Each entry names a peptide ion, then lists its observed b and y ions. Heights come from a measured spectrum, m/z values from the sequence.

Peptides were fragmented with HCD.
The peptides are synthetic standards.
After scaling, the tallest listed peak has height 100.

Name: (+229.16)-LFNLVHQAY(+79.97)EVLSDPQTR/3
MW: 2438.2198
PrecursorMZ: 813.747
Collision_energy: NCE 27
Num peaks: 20
175.1190 5 y1
343.2543 6 b1
477.2921 16 b6^2
501.2780 100 y4
541.3214 32 b7^2
576.8400 23 b8^2
604.3656 7 b3
616.3049 9 y5
698.3548 27 b9^2
703.3369 18 y6
717.4497 7 b4
762.8761 26 b10^2
812.4103 49 b11^2
816.5181 18 b5
868.9523 19 b12^2
912.4684 5 b13^2
953.5770 11 b6
969.9818 55 b14^2
1287.5616 6 y10
1358.5988 10 y11

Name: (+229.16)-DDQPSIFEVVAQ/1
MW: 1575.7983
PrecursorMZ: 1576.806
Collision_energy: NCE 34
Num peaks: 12
345.1971 22 b1
460.2241 100 b2
588.2827 79 b3
685.3354 15 b4
772.3675 52 b5
885.4515 52 b6
1032.5199 41 b7
1161.5625 91 b8
1232.6157 11 y11
1260.6310 61 b9
1359.6993 29 b10
1430.7365 10 b11

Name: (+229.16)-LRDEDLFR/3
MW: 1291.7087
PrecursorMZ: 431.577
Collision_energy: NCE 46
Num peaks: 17
175.1190 100 y1
250.1813 14 b2^2
307.6948 35 b3^2
322.1874 35 y2
343.2543 29 b1
372.2161 27 b4^2
429.7296 66 b5^2
435.2714 48 y3
475.7382 1 y7^2
486.2716 3 b6^2
499.3554 2 b2
550.2984 12 y4
614.3823 1 b3
679.3409 8 y5
743.4249 2 b4
794.3679 7 y6
858.4518 4 b5

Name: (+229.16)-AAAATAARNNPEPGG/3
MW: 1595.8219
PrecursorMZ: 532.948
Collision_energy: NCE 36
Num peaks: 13
230.1135 77 y3
301.2073 4 b1
372.2444 5 b2
443.2816 7 b3
457.2745 3 b8^2
514.3187 9 b4
571.3174 46 b10^2
615.3663 3 b5
619.8438 7 b11^2
684.3651 100 b12^2
686.4034 2 b6
757.4406 1 b7
911.4330 2 y9

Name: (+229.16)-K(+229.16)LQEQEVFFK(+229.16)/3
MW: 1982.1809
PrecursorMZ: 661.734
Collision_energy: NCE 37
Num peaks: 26
294.2177 9 b1^2
350.7597 10 b2^2
376.2757 33 y1
414.7890 25 b3^2
479.3103 33 b4^2
523.3442 42 y2
543.3396 44 b5^2
587.4281 11 b1
607.8609 100 b6^2
657.3951 36 b7^2
670.4125 55 y3
700.5121 4 b2
730.9293 13 b8^2
769.4810 24 y4
804.4635 2 b9^2
828.5707 6 b3
898.5236 14 y5
957.6133 8 b4
1026.5822 7 y6
1085.6719 4 b5
1155.6248 6 y7
1214.7145 11 b6
1283.6833 3 y8
1313.7830 5 b7
1396.7673 4 y9
1460.8513 3 b8

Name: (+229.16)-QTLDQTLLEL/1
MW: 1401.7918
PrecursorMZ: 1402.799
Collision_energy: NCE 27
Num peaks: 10
358.2288 16 b1
459.2765 11 b2
572.3605 22 b3
687.3875 96 b4
815.4460 42 b5
916.4937 59 b6
1029.5778 81 b7
1045.5775 2 y9
1142.6619 100 b8
1271.7045 99 b9

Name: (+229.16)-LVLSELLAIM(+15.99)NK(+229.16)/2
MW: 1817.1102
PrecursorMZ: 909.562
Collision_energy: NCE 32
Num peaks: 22
343.2543 88 b1
376.2757 28 y1
442.3227 100 b2
490.3187 39 y2
555.4067 75 b3
637.3541 39 y3
642.4388 31 b4
750.4381 31 y4
771.4814 66 b5
821.4752 55 y5
884.5654 88 b6
934.5593 35 y6
997.6495 87 b7
1047.6433 21 y7
1068.6866 86 b8
1176.6859 13 y8
1181.7706 48 b9
1263.7180 34 y9
1328.8060 8 b10
1376.8020 29 y10
1442.8490 5 b11
1475.8705 22 y11

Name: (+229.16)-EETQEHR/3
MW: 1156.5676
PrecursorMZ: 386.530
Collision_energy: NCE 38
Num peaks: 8
156.5926 13 y2^2
175.1190 85 y1
312.1779 62 y2
359.2128 100 b1
441.2205 28 y3
488.2554 64 b2
569.2791 11 y4
589.3031 17 b3

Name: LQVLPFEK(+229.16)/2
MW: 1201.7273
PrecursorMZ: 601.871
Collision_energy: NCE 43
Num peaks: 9
242.1499 100 b2
341.2183 20 b3
375.2234 4 y4^2
376.2757 22 y1
505.3183 16 y2
652.3867 12 y3
749.4395 40 y4
862.5236 4 y5
961.5920 1 y6

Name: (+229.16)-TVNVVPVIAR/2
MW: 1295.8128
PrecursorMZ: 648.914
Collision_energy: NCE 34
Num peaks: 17
175.1190 73 y1
246.1561 9 y2
331.2179 45 b1
359.2401 4 y3
430.2863 24 b2
544.3292 28 b3
555.3613 34 y5
643.3976 62 b4
654.4297 23 y6
742.4661 100 b5
753.4981 12 y7
839.5188 4 b6
867.5411 38 y8
938.5872 28 b7
966.6095 36 y9
1051.6713 10 b8
1122.7084 11 b9

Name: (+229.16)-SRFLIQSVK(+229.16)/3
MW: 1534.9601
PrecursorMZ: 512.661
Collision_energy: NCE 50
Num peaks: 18
237.1553 100 b2^2
310.6895 20 b3^2
317.2022 23 b1
367.2315 17 b4^2
376.2757 90 y1
423.7736 9 b5^2
473.3033 20 b2
475.3441 24 y2
487.8029 16 b6^2
531.3189 9 b7^2
562.3762 34 y3
620.3718 11 b3
690.4348 14 y4
733.4558 14 b4
803.5188 4 y5
846.5399 11 b5
974.5984 6 b6
1061.6305 3 b7

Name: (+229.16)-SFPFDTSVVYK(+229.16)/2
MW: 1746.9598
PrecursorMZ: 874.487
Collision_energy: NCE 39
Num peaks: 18
317.2022 100 b1
376.2757 90 y1
464.2707 86 b2
539.3391 69 y2
638.4075 51 y3
708.3918 9 b4
716.3897 5 y10^2
737.4759 11 y4
823.4188 61 b5
824.5079 13 y5
924.4664 7 b6
925.5556 46 y6
1011.4985 23 b7
1040.5825 11 y7
1110.5669 15 b8
1187.6510 9 y8
1209.6353 15 b9
1284.7037 28 y9

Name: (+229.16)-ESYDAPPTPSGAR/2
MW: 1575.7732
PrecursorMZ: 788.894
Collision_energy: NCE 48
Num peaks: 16
175.1190 32 y1
246.1561 3 y2
303.1775 5 y3
359.2128 37 b1
390.2096 2 y4
427.2299 13 y9^2
446.2448 24 b2
487.2623 19 y5
588.3100 2 y6
609.3082 12 b3
685.3628 8 y7
724.3351 100 b4
782.4155 17 y8
795.3722 28 b5
853.4526 34 y9
892.4250 3 b6